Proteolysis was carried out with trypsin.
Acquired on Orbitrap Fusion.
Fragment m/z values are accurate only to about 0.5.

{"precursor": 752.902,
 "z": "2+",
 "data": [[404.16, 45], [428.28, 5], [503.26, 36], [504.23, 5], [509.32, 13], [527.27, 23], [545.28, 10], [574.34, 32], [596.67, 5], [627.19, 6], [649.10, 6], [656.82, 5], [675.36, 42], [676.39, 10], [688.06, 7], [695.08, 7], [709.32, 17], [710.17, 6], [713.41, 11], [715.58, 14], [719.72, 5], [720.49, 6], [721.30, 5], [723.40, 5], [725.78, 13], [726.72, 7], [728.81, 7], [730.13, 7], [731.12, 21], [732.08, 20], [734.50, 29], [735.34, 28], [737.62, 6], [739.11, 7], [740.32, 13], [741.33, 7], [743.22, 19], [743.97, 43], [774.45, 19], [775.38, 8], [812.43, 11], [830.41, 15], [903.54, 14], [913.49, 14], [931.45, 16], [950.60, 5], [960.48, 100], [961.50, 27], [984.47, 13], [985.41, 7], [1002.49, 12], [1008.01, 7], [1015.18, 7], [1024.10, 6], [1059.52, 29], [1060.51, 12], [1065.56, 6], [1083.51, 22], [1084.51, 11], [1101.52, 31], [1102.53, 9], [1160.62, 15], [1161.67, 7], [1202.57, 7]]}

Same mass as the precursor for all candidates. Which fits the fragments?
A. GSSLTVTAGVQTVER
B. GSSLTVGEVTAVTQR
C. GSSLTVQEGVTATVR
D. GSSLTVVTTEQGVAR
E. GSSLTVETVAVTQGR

Answer: B

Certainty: high
Fragment ions: 404.16 y3; 503.26 y4; 574.34 y5; 675.36 y6; 774.45 y7; 903.54 y8; 960.48 y9; 1059.52 y10; 1160.62 y11; 545.28 b6; 830.41 b9; 931.45 b10; 1002.49 b11; 1101.52 b12; 1202.57 b13; 428.28 b5-H2O; 527.27 b6-H2O; 713.41 b8-H2O; 812.43 b9-H2O; 913.49 b10-H2O; 984.47 b11-H2O; 1083.51 b12-H2O; 743.97 prec-H2O++; 504.23 y4 isotope; 676.39 y6 isotope; 775.38 y7 isotope; 961.50 y9 isotope; 985.41 b11-H2O isotope; 1060.51 y10 isotope; 1084.51 b12-H2O isotope; 1102.53 b12 isotope; 1161.67 y11 isotope